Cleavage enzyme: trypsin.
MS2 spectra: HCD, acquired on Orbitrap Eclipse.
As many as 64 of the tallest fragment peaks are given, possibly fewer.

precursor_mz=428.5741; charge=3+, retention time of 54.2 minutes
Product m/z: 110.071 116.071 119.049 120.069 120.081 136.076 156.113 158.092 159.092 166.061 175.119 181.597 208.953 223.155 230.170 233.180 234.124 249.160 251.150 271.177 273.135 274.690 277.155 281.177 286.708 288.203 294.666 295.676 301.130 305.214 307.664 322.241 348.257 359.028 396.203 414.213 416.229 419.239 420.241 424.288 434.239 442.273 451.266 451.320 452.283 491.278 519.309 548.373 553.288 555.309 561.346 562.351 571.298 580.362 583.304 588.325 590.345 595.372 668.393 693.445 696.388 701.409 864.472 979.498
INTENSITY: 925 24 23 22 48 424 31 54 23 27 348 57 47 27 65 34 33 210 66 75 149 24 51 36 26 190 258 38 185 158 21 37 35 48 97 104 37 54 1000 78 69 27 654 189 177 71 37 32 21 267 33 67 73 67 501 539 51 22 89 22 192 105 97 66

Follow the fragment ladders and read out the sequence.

Precursor (3+) at m/z 428.5741: neutral mass 1282.700 Da.

Take water plus a proton (19.018) as the start and read the y series from the C-terminus:
y1 175.119: +156.101 = R
y2 288.203: +113.084 = L/I
y3 451.266: +163.063 = Y
y4 588.325: +137.059 = H
y5 701.409: +113.084 = L/I
y6 864.472: +163.063 = Y
How far from the last y ion to MH+? 419.24 = D with the terminal +304.21

Take a proton (1.007) as the start and read the b series from the N-terminus:
b1 420.241: +419.234 = D with the terminal +304.21
b2 583.304: +163.063 = Y
b3 696.388: +113.084 = L/I

The peptide (+304.21)-DYLHYIR is the match, with a theoretical mass of 1282.699 Da. The steps do not tell L from I, so the letters chosen there are not shown by the ladders.

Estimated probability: 0.99
Fragment matches: 420.24: b1, 110.07: Imm-H, 451.27: y3, 588.33: y4, 583.30: b2, 136.08: Imm-Y, 175.12: y1, 294.67: y4^2+, 249.16: int(YL-CO), 696.39: b3, 288.20: y2, 301.13: int(HY), 305.21: intact tag, 273.14: int(HY-CO), 701.41: y5, 414.21: int(YLH), 864.47: y6, 668.39: a3, 271.18: y2-NH3, 571.30: y4-NH3, 434.24: y3-NH3, 251.15: int(LH), 158.09: y1-NH3, 277.16: int(YL), 223.16: int(LH-CO)